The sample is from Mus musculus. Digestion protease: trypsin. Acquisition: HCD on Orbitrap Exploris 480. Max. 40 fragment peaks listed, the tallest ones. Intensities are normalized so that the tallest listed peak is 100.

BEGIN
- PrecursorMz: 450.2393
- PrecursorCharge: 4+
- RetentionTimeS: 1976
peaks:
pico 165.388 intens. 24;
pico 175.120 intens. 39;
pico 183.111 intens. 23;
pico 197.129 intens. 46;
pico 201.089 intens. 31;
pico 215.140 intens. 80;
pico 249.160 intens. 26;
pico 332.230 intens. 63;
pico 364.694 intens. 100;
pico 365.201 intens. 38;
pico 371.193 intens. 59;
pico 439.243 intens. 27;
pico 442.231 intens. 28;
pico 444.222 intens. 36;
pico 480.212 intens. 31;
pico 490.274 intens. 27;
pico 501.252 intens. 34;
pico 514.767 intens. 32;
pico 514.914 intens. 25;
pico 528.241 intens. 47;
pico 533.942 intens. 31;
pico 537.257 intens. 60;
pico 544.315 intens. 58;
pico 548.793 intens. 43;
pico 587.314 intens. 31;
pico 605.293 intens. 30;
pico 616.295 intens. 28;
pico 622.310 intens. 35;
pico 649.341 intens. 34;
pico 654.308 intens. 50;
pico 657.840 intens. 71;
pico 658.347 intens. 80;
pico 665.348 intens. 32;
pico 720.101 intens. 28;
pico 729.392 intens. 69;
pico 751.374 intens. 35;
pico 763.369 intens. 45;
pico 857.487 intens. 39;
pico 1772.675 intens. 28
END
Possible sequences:
1. LEQIAEEQKANPDGKK (confidence 99%)
Molecular formula: C76H128N22O28 | Theoretical neutral mass: 1796.9268 Da | Matched intensity: 38% | Species: Mus musculus | Order not shown by the fragments: L1-Q3, A5-Q8, P12-D13, G14-K16
Peak identities:
| m/z | ion |
|---|---|
| 332.230 | y3 |
| 544.315 | y5 |
| 658.347 | y6 |
| 729.392 | y7 |
| 365.201 | y7 2+ |
| 857.487 | y8 |
| 657.840 | y12 2+ |
| 371.193 | b3 |
| 548.793 | y10-H2O 2+ |
| 215.140 | a2 |
| 442.231 | internal EQIA |